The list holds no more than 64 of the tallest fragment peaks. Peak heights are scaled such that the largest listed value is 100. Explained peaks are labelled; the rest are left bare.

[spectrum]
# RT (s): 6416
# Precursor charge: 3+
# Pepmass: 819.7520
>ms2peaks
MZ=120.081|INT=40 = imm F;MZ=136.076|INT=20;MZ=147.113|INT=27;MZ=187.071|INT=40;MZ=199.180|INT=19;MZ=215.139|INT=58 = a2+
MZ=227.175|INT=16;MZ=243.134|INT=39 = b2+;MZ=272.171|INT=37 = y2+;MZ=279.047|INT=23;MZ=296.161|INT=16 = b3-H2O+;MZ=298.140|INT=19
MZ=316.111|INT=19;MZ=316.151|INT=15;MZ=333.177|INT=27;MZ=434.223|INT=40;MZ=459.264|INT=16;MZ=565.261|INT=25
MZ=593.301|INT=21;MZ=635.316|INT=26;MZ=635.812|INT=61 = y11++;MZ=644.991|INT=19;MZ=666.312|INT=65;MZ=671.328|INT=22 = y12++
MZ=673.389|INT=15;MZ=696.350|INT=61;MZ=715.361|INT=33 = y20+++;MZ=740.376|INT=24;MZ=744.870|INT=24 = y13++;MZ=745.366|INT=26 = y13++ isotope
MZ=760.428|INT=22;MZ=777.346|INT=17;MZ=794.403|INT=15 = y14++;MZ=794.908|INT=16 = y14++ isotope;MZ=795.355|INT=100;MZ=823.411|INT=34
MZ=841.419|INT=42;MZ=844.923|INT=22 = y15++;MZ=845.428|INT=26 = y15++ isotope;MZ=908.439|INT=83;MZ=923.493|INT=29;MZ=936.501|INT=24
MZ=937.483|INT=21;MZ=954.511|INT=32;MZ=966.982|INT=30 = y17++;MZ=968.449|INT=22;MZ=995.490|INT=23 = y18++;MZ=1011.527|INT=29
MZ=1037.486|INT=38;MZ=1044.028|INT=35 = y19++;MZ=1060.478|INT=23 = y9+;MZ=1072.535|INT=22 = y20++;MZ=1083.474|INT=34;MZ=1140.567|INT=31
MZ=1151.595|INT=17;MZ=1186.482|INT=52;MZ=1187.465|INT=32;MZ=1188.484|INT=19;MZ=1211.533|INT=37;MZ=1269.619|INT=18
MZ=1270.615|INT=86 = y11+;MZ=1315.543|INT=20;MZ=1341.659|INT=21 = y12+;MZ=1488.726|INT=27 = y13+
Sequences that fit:
1) ELAGPGPFTVFAPLSSSFNHEPR - very high
Modifications: none
Mass error: +8.8 ppm
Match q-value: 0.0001
Precursor neutral mass: 2456.234 Da
Probably co-isolated: DSLLQDGEFTMDLR (2+), giving 316.151: b3+, 635.316: y5+, 968.449: y8+, 1083.474: y9+, 1211.533: y10+

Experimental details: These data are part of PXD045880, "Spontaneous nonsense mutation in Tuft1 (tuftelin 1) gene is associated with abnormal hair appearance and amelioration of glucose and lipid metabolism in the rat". Species: Rattus norvegicus. Sample details: strain: BXH6 recombinant inbred; material: liver; genotype: wild type. Proteolysis was carried out with trypsin. Instrument: Orbitrap Exploris 480 (fragmentation by HCD).